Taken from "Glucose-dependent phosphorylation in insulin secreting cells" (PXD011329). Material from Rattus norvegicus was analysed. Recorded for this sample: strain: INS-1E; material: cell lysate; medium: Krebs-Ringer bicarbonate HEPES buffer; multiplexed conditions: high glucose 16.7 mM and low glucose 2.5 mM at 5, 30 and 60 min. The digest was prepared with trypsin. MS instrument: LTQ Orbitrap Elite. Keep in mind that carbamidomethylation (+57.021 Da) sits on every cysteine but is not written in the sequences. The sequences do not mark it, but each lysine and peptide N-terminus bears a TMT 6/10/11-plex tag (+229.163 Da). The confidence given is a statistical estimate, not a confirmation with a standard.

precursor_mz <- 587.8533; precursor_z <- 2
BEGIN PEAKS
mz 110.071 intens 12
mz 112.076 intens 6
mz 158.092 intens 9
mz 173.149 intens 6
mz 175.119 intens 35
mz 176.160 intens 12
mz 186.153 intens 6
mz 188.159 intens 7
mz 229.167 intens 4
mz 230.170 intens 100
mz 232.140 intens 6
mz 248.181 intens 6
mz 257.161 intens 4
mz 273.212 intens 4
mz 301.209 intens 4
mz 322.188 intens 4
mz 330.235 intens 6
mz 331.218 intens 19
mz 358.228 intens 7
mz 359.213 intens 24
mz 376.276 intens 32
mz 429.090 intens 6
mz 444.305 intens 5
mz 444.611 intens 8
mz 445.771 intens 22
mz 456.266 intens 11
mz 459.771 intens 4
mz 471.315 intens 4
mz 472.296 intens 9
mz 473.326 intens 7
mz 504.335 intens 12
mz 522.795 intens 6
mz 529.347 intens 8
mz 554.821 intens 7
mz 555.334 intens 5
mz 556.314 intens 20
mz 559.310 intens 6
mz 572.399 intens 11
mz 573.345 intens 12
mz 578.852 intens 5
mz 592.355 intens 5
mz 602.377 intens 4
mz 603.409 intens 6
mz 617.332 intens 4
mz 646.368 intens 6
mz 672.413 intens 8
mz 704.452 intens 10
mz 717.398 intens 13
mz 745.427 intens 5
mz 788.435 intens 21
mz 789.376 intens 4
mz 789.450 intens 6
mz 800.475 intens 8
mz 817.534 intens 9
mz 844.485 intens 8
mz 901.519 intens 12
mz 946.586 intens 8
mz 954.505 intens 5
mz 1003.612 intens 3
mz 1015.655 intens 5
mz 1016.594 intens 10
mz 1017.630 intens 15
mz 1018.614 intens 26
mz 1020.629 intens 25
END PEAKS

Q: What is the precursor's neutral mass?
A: 1173.692 Da, the result of (m/z minus 1.00728) times 2.

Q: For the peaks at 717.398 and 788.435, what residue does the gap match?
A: The step is 71.037; alanine (A) has residue mass 71.037 and matches it.

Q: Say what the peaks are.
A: [(158.092, "y1-NH3"), (175.119, "y1"), (230.170, "whole tag"), (257.161, "y2-NH3"), (331.218, "b1"), (529.347, "y5"), (578.852, "precursor-H2O(2+)"), (717.398, "b5"), (745.427, "y7"), (788.435, "b6"), (844.485, "y8"), (901.519, "b7")]

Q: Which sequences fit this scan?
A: {"TVSEAALVR": 0.99}

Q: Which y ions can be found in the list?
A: y1, y5, y7 and y8.

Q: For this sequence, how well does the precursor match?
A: A theoretical m/z of 587.8533 puts the error at 0.0 ppm.